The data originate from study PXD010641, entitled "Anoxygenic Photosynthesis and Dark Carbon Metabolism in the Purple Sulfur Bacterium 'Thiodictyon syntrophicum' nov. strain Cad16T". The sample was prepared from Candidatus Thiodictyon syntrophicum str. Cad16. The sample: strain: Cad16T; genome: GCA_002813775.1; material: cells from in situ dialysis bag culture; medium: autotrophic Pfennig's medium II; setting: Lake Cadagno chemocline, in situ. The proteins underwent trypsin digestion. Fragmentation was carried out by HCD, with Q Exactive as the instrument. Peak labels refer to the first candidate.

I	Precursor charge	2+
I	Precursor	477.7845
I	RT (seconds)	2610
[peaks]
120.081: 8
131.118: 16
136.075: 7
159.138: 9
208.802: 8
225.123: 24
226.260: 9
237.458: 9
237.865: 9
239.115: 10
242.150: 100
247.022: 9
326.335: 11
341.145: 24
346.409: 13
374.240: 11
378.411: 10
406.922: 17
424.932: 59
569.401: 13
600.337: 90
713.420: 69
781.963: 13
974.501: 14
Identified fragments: {"y7": 713.420, "b3 +LAG": 242.150}
Best match: LAGALPDGLK
Confidence: 0.45
Alternatives: anything else (0.55)